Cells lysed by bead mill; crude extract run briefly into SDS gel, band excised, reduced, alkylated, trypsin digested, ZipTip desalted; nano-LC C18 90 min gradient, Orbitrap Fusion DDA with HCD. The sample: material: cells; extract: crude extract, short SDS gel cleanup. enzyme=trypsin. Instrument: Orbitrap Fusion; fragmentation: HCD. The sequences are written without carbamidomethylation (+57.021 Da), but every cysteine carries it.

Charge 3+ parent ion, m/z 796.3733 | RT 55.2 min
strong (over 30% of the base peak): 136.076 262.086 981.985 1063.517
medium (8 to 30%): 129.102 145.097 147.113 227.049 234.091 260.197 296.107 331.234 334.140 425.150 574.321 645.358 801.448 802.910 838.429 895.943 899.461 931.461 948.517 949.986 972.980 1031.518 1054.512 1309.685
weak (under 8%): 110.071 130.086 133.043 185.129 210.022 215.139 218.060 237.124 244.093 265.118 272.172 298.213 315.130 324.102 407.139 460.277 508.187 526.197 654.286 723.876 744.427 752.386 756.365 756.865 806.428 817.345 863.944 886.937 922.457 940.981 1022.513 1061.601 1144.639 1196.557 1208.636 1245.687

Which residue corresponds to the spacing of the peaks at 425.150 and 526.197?
Gap: 101.047 | Match: threonine (T) | Residue mass: 101.048

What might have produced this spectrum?
TCYTADATGHTM[+15.9949]LFGVANEALK
Assignment confidence: 0.99
Close rivals: nothing close

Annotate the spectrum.
110.071 [imm H], 129.102 [y(1)-H2O], 130.086 [y(1)-NH3], 133.043 [imm C(cam)], 136.076 [imm Y], 147.113 [y(1)], 185.129 [AL internal], 234.091 [a(2)], 237.124 [YT-CO internal], 244.093 [NE internal], 260.197 [y(2)], 262.086 [b(2)], 265.118 [YT internal], 296.107 [CY-CO internal], 315.130 [ANE internal], 324.102 [CY internal], 331.234 [y(3)], 407.139 [b(3)-H2O], 425.150 [b(3)], 460.277 [y(4)], 508.187 [b(4)-H2O], 526.197 [b(4)], 574.321 [y(5)], 645.358 [y(6)], 723.876 [y(13)++], 744.427 [y(7)], 752.386 [y(14)++], 801.448 [y(8)], 802.910 [y(15)++], 806.428 [y(16)-CH4SO++], 838.429 [y(16)++], 863.944 [y(17)-CH4SO++], 886.937 [y(17)-H2O++], 895.943 [y(17)++], 899.461 [y(18)-CH4SO++], 922.457 [y(18)-H2O++], 931.461 [y(18)++], 948.517 [y(9)], 949.986 [y(19)-CH4SO++], 972.980 [y(19)-H2O++], 981.985 [y(19)++], 1031.518 [y(20)-CH4SO++], 1054.512 [y(20)-H2O++], 1061.601 [y(10)], 1063.517 [y(20)++], 1144.639 [y(11)-CH4SO], 1208.636 [y(11)], 1245.687 [y(12)-CH4SO], 1309.685 [y(12)]